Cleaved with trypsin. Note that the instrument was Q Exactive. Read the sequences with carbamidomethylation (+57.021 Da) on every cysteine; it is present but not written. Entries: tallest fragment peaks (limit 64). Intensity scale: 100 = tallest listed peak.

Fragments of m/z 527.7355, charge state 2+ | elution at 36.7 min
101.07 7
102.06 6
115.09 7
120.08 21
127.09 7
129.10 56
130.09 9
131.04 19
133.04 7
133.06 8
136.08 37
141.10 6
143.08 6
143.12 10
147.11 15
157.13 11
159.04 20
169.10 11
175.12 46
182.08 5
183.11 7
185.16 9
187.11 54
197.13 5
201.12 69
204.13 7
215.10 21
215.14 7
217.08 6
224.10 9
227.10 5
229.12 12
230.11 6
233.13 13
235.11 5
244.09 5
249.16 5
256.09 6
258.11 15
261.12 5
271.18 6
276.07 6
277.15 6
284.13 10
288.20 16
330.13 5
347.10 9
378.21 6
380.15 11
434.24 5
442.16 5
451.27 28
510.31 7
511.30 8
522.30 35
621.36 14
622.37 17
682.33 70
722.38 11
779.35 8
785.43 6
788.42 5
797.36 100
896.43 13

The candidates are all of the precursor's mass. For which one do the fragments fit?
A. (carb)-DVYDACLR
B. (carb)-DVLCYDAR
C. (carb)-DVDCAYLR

(carb)-DVDCAYLR, option C. b and y ions with a match: 6 for A, 5 for B and 9 for C.

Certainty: 90%
Annotation:
ion	m/z
a1	131.04
immonium C(cam)	133.04
immonium Y	136.08
b1	159.04
y1	175.12
int VD-CO	187.11
int VD	215.10
a2	230.11
int AY	235.11
int YL-CO	249.16
b2	258.11
y2-NH3	271.18
int DC	276.07
int YL	277.15
y2	288.20
int DCA	347.10
y3-NH3	434.24
y3	451.27
y4	522.30
y5	682.33
y6-H2O	779.35
y6	797.36
y7	896.43